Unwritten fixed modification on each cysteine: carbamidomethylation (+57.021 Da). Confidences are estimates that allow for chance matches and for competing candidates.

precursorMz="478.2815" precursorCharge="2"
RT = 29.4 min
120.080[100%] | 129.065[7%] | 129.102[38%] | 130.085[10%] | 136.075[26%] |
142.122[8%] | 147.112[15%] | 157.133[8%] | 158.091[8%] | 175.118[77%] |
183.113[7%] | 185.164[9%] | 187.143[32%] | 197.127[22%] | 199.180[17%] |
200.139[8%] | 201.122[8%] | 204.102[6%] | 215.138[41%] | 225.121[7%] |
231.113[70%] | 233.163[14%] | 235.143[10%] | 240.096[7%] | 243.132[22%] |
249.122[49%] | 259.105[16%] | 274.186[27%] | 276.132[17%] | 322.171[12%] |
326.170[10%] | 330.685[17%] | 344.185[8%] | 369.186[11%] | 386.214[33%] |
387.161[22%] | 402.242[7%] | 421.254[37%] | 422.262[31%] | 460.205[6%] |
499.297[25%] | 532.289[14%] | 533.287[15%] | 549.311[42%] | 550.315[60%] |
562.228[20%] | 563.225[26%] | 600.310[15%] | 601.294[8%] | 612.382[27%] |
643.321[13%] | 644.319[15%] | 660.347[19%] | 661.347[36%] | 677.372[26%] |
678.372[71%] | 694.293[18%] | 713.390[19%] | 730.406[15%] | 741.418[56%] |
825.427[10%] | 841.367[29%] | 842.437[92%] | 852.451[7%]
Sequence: LTEILPNR
Certainty: 80%
Close rivals: LTELLPNR (20%)
Measured neutral mass: 954.548 Da
Fragment annotation (best match): [(175.118, "y1+"), (741.418, "y6+"), (215.138, "b2+"), (386.214, "y3+"), (187.143, "a2+"), (612.382, "y5+"), (499.297, "y4+"), (197.127, "b2-H2O+"), (369.186, "y3-NH3+"), (326.170, "b3-H2O+"), (158.091, "y1-NH3+"), (344.185, "b3+")]

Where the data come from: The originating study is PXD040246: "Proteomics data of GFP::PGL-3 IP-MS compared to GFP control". organism=Caenorhabditis elegans. Conditions of this sample: material: embryos; treatment: heat stress (26 °C); extract: GFP-Trap immunoprecipitation. enzyme=trypsin. Fragment spectra were generated by HCD and measured on Orbitrap Exploris 480.